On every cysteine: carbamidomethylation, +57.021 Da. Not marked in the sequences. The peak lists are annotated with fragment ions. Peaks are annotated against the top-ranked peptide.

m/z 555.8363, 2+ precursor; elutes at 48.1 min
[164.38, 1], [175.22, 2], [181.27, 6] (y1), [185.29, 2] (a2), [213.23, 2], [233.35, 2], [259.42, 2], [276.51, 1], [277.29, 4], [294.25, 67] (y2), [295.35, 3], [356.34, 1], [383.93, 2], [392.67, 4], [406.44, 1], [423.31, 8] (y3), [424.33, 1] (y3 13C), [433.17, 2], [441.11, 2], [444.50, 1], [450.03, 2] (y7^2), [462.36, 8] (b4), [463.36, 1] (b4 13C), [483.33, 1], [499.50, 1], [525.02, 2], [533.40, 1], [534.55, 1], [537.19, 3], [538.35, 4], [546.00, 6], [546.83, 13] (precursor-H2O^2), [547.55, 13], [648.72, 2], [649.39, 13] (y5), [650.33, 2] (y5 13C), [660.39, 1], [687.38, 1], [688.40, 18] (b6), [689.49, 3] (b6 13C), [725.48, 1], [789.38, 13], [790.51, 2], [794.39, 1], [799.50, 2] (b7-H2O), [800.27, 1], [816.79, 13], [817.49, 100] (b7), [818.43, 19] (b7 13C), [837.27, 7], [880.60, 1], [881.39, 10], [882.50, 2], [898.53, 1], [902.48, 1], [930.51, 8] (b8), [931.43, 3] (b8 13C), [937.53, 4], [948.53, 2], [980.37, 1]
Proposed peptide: IVSR[Label:13C(6)]PEELR[Label:13C(6)], secure, 99%
Mods: a heavy SILAC label on R4 and a heavy SILAC label on R9
Molecular formula: C35[13C]12H83N15O15
Precursor error: -1.4 ppm
Explained intensity: 68%
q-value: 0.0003
Order taken from the database: I1-V2, S3-R4, P5-E6

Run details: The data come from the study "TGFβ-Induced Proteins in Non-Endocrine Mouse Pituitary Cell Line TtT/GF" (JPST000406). The analysed material came from Mus musculus. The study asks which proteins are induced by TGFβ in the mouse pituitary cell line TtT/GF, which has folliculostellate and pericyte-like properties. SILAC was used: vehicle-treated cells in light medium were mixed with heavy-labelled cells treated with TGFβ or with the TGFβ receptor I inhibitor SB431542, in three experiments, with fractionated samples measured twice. Experimental condition: strain: TtT/GF; material: cultured cells; silac mix: vehicle (light) and TGFβ (heavy); fraction: fraction 11. The peptides result from digestion with trypsin. The peptides were measured on LTQ Orbitrap. Fragments were measured at unit resolution, so match them within 0.5 m/z.